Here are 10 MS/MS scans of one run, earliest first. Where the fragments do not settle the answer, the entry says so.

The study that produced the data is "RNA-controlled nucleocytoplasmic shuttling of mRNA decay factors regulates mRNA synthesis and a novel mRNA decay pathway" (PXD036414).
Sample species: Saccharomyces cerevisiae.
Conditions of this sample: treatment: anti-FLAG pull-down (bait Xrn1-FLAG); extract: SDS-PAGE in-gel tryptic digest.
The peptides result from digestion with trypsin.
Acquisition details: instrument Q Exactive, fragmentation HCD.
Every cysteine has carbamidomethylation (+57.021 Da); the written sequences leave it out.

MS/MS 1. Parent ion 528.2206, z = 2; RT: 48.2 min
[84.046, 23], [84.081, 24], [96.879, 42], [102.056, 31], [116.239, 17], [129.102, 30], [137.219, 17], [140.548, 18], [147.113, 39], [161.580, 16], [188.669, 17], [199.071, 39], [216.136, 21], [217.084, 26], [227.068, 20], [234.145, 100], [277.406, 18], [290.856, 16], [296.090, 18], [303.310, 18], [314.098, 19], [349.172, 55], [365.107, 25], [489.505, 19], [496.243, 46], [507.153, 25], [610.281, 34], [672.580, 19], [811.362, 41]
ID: EDSNNFDSK, 99%
PTMs: none; Calculated monoisotopic mass: 1054.4203 Da; Bonds covered: 6 of 8; Organism: Saccharomyces cerevisiae; Precursor neutral mass: 1054.427 Da
Peaks accounted for:
  84.046 imm E-H2O
  84.081 imm K-NH3
  102.056 a1
  129.102 y1-H2O
  147.113 y1
  216.136 y2-H2O
  217.084 a2
  227.068 b2-H2O
  234.145 y2
  314.098 b3-H2O
  349.172 y3
  496.243 y4
  610.281 y5
  811.362 y7

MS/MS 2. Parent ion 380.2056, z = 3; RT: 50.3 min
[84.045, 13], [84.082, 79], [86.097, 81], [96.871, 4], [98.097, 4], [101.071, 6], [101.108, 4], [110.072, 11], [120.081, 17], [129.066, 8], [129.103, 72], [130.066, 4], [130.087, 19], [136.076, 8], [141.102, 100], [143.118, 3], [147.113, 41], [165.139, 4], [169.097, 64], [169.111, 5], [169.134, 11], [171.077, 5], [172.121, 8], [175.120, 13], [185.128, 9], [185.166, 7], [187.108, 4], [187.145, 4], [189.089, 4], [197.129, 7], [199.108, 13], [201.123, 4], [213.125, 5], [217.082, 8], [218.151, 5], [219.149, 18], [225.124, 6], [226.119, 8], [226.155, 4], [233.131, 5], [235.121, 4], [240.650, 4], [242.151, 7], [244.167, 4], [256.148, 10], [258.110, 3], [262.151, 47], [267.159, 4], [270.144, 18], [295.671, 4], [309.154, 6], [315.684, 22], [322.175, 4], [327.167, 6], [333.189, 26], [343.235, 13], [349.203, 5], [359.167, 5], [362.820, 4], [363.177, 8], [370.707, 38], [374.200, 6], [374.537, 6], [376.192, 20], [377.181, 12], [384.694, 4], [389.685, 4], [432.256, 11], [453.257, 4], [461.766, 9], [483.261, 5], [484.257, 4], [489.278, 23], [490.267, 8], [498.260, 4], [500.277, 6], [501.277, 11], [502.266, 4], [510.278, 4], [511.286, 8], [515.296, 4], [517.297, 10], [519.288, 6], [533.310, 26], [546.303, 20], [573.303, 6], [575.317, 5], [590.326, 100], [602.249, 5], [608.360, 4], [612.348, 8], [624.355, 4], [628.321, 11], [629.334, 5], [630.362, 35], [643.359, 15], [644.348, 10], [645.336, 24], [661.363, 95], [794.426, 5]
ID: TDKWQHPVK, 90%
PTMs: none; Calculated monoisotopic mass: 1137.5931 Da; Bonds covered: 7 of 8; Organism: Saccharomyces cerevisiae; Precursor neutral mass: 1137.595 Da
Peaks accounted for:
  84.045 imm Q-NH3
  84.082 imm K-NH3
  101.071 imm Q
  101.108 imm K
  110.072 imm H
  129.103 y1-H2O
  130.087 y1-NH3
  147.113 y1
  172.121 y3++
  189.089 a2
  217.082 b2
  240.650 y4++
  327.167 b3-H2O
  343.235 y3
  374.200 p-H2O+++
  374.537 p-NH3+++
  389.685 b6-H2O++
  453.257 y7-NH3++
  461.766 y7++
  510.278 y8-H2O++
  519.288 y8++
  608.360 y5
  794.426 y6

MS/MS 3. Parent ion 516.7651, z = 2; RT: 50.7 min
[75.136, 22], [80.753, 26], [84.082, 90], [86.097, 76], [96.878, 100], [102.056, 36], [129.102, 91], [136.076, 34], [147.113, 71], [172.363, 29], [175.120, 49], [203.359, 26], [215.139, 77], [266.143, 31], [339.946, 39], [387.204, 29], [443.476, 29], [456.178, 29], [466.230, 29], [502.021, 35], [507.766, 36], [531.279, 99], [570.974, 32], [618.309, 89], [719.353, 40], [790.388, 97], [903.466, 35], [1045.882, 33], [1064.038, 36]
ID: ELATSPASEK, 99%
PTMs: none; Calculated monoisotopic mass: 1031.5135 Da; Bonds covered: 6 of 9; Organism: Saccharomyces cerevisiae; Precursor neutral mass: 1031.516 Da
Peaks accounted for:
  84.082 imm K-NH3
  86.097 imm L/I
  102.056 a1
  129.102 y1-H2O
  147.113 y1
  215.139 a2
  266.143 y5++
  507.766 p-H2O++
  531.279 y5
  618.309 y6
  719.353 y7
  790.388 y8
  903.466 y9

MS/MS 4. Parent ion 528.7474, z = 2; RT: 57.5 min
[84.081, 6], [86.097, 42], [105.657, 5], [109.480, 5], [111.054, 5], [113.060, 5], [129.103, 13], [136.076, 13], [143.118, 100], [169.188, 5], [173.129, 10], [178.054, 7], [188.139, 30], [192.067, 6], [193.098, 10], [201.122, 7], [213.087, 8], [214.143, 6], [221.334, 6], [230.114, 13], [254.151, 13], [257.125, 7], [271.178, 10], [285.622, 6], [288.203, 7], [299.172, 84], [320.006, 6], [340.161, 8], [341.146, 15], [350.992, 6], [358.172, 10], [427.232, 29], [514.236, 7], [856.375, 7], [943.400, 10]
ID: ISSSEDFSGK, 60%
Precursor neutral mass: 1055.480 Da
Peaks accounted for:
  84.081 imm K-NH3
  86.097 imm L/I
  129.103 y1-H2O
  173.129 a2
  201.122 b2
  856.375 y8
  943.400 y9

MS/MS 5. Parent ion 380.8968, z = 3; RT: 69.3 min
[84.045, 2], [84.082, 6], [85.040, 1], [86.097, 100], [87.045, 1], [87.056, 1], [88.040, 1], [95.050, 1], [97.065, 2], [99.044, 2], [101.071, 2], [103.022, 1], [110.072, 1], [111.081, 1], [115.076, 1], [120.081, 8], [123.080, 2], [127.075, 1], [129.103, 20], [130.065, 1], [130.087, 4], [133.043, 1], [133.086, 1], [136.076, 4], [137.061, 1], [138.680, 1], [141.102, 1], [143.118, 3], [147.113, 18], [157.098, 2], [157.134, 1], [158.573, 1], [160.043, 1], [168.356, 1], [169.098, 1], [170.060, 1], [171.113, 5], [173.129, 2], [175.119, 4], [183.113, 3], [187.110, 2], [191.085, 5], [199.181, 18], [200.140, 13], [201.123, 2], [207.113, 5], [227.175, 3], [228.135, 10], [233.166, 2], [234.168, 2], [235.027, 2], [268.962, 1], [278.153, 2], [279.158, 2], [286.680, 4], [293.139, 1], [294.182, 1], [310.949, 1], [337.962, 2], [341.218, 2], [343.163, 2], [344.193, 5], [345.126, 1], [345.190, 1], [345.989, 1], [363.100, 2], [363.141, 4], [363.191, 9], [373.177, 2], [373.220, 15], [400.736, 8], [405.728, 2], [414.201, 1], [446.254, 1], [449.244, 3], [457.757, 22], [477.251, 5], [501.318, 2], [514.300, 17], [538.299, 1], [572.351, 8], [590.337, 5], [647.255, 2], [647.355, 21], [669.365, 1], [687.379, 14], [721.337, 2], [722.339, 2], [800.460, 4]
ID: LLNLDAKPTR, 99%
PTMs: none; Calculated monoisotopic mass: 1139.6663 Da; Bonds covered: 8 of 9; Organism: Saccharomyces cerevisiae; Precursor neutral mass: 1139.669 Da
Peaks accounted for:
  84.082 imm K-NH3
  86.097 imm L/I
  87.056 imm N
  88.040 imm D
  175.119 y1
  199.181 a2
  200.140 internal AK
  227.175 b2
  228.135 internal LN
  286.680 y5++
  341.218 b3
  343.163 internal NLD
  344.193 y6++
  373.220 y3
  400.736 y7++
  414.201 internal NLDA
  449.244 y8-NH3++
  457.757 y8++
  501.318 y4
  514.300 y9++
  572.351 y5
  669.365 y6-H2O
  687.379 y6
  800.460 y7

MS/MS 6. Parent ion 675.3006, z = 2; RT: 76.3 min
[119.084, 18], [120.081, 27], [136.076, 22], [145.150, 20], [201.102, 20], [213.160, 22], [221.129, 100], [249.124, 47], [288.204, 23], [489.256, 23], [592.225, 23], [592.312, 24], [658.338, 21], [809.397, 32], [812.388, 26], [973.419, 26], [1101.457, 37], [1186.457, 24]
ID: TFECGYALTCK, 90%
PTMs: only the fixed ones; Calculated monoisotopic mass: 1348.5792 Da; Bonds covered: 3 of 10; Organism: Saccharomyces cerevisiae; Precursor neutral mass: 1348.587 Da
Peaks accounted for:
  120.081 imm F
  136.076 imm Y
  221.129 a2
  249.124 b2
  592.312 y5
  812.388 y7
  1101.457 y9

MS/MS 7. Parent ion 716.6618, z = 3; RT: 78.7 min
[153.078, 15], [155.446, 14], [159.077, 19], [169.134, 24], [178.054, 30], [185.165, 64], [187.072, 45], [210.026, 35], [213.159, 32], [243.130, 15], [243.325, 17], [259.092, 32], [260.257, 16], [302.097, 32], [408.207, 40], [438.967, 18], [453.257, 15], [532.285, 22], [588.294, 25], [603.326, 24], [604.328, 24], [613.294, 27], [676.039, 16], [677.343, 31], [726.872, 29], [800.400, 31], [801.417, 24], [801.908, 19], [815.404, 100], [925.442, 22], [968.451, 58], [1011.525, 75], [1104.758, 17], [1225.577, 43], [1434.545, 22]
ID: ADDSCFVKPYM[Oxidation]NDETVIK, 90%
PTMs: oxidation on M11; Calculated monoisotopic mass: 2146.9551 Da; Bonds covered: 6 of 17; Organism: Saccharomyces cerevisiae; Precursor neutral mass: 2146.964 Da
Peaks accounted for:
  159.077 a2
  187.072 b2
  302.097 b3
  613.294 y10++
  677.343 y11++
  726.872 y12++
  800.400 y13++
  1225.577 y10

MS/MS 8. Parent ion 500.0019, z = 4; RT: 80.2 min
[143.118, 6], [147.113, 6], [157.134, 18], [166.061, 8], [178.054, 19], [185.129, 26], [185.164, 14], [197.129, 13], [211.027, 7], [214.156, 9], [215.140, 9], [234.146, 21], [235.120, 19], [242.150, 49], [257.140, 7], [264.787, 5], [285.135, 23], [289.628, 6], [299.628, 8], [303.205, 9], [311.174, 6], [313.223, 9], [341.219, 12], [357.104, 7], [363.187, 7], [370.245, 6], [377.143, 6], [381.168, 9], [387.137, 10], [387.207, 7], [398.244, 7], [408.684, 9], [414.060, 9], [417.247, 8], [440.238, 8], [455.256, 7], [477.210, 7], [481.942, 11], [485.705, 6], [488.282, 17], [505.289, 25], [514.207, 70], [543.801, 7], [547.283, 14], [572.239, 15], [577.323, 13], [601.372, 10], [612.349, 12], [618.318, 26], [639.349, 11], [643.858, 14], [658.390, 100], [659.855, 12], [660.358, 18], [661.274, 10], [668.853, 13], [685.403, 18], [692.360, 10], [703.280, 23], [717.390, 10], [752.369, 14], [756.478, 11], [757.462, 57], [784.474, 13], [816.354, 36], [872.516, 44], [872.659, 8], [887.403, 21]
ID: HFNDFETPHPVVTIESK, 99%
PTMs: none; Calculated monoisotopic mass: 1995.9690 Da; Bonds covered: 9 of 16; Organism: Saccharomyces cerevisiae; Precursor neutral mass: 1995.978 Da
Peaks accounted for:
  147.113 y1
  234.146 y2
  257.140 a2
  285.135 b2
  363.187 y3
  377.143 internal FND
  381.168 b3-H2O
  485.705 b8-H2O++
  505.289 y9++
  514.207 b4
  577.323 y5
  659.855 y12-H2O++
  660.358 y12-H2O++ iso1
  661.274 b5
  668.853 y12++
  872.516 y8

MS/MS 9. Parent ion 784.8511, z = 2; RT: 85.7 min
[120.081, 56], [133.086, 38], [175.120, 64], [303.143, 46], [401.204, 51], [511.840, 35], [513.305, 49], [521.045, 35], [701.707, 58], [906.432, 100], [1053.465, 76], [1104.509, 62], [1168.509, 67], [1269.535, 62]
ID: ADITDM[Oxidation]TDDWTIR, 90%
PTMs: oxidation on M6; Calculated monoisotopic mass: 1567.6824 Da; Bonds covered: 5 of 12; Organism: Saccharomyces cerevisiae; Precursor neutral mass: 1567.688 Da
Peaks accounted for:
  175.120 y1
  401.204 b4
  906.432 y7
  1053.465 y8
  1168.509 y9
  1269.535 y10

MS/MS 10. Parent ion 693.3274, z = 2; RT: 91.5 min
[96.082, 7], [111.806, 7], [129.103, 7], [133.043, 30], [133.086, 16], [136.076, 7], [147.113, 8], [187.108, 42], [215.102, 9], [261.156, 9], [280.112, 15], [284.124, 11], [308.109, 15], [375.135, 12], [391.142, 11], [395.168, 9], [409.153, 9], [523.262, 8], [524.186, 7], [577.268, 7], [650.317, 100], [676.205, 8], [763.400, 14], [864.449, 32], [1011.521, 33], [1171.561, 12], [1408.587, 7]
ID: DVCFTIPYEGGK, 99%
PTMs: only the fixed ones; Calculated monoisotopic mass: 1384.6333 Da; Bonds covered: 7 of 11; Organism: Saccharomyces cerevisiae; Precursor neutral mass: 1384.640 Da
Peaks accounted for:
  129.103 y1-H2O
  133.043 imm C(cam)
  136.076 imm Y
  147.113 y1
  187.108 a2
  215.102 b2
  261.156 y3
  280.112 internal CF-CO
  308.109 internal CF
  375.135 b3
  391.142 internal CFT-H2O
  409.153 internal CFT
  577.268 y10-H2O++
  650.317 y6
  763.400 y7
  864.449 y8
  1011.521 y9
  1171.561 y10